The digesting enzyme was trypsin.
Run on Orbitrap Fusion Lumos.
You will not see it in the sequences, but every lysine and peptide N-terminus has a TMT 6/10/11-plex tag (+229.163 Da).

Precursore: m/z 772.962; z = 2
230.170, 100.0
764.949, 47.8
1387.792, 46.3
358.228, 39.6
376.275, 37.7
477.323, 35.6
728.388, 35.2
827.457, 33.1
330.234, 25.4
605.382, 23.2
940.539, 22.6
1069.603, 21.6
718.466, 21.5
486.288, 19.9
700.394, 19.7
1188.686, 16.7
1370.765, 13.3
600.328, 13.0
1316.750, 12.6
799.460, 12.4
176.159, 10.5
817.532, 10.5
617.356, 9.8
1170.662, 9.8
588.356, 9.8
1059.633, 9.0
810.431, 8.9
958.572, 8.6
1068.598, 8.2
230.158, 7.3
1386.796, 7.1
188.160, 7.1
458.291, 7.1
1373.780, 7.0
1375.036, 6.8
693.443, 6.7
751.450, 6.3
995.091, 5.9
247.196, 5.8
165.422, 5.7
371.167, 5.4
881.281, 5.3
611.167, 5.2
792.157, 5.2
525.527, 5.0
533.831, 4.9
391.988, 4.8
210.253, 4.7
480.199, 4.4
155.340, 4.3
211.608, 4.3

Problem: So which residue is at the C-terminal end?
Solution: K (lysine).

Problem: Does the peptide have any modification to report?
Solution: No reportable modification.

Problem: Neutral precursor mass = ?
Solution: 1543.909 Da, found by subtracting 1.00728 from the m/z and multiplying the difference by 2.

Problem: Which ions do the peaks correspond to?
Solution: {"y1": 376.28, "y2": 477.32, "y3": 605.38, "y4": 718.47, "y5": 817.53, "y7": 1059.63, "b1": 358.23, "b2": 486.29, "b3": 600.33, "b4": 728.39, "b5": 827.46, "b6": 940.54, "b7": 1068.60, "y3-NH3": 588.36, "y8-NH3": 1170.66, "b5-NH3": 810.43, "a1": 330.23, "a2": 458.29, "a4": 700.39, "a5": 799.46, "int QNQ": 371.17, "intact tag": 230.17}

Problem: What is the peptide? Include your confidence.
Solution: QQNQVLQTK, 99%